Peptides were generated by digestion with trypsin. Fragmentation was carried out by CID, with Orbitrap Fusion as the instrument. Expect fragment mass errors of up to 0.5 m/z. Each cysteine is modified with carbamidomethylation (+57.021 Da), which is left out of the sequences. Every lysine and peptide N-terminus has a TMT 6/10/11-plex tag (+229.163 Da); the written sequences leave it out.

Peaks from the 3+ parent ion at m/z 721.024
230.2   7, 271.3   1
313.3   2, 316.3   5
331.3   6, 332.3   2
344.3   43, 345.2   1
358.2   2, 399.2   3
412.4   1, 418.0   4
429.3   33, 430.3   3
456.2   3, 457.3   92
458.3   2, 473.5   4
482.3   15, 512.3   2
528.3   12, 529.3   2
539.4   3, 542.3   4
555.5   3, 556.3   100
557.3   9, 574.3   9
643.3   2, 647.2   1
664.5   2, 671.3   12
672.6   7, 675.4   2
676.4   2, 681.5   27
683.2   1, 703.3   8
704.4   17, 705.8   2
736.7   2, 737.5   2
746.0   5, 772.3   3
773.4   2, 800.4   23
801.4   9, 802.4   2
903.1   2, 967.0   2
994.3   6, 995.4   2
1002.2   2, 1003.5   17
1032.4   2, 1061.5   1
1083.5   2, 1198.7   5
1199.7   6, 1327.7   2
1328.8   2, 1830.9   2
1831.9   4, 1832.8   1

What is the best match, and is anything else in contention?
{"GAALEEPWDELGSMDRR": 0.99}

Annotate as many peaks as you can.
- 313.3: y_2-H2O
- 331.3: y_2
- 358.2: b_2
- 418.0: y_7++
- 429.3: b_3
- 430.3: b_3 iso1
- 482.3: y_8++
- 542.3: b_4
- 671.3: b_5
- 681.5: y_11++
- 703.3: y_6-H2O
- 704.4: y_6-NH3
- 746.0: y_12++
- 800.4: b_6
- 801.4: b_6 iso1
- 994.3: b_16++
- 1083.5: b_8
- 1198.7: b_9
- 1327.7: b_10
- 1328.8: b_10 iso1
- 1830.9: b_15

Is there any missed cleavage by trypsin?
After R16; 1 in total.

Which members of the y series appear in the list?
y2, y7, y8, y11 and y12.

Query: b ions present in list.
b2, b3, b4, b5, b6, b8, b9, b10, b15 and b16.